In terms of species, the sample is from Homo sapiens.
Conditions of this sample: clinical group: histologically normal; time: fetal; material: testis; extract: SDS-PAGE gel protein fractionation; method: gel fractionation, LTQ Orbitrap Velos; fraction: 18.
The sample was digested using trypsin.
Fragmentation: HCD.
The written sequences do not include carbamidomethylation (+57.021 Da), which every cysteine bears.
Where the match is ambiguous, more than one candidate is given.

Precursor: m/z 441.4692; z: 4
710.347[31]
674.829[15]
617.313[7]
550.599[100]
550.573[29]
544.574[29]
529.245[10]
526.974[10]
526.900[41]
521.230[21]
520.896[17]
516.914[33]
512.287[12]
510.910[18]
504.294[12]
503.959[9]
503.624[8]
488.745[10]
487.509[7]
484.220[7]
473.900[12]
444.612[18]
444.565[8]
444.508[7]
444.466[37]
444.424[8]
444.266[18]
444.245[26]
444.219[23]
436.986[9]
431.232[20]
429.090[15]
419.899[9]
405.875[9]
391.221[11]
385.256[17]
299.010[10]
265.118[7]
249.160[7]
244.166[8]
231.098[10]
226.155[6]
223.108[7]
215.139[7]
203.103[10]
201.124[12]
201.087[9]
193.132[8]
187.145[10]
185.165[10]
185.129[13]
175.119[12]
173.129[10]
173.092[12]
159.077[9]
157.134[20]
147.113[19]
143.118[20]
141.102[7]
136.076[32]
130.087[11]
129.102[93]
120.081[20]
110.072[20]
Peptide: ITEADEKN(+0.98)DRTSLNR - strong; else ITEADEKNDRTSLN(+0.98)R - very weak
Modified residues: deamidation on N8
Formula: C70H119N23O30
Matched intensity: 24%
Bonds covered: 8 of 14
Protein: Large ribosomal subunit protein mL46 (MRPL46, Q9H2W6)
Residues: 137-151
Taxon: Homo sapiens
Marked peaks, assuming the first:
| m/z | ion |
|---|---|
| 550.599 | y14^3 |
| 516.914 | y13^3 |
| 710.347 | y12^2 |
| 431.232 | y7^2 |
| 674.829 | y11^2 |
| 473.900 | y12^3 |
| 175.119 | y1 |
| 488.745 | y8^2 |
| 187.145 | a2 |
| 215.139 | b2 |
| 617.313 | y10^2 |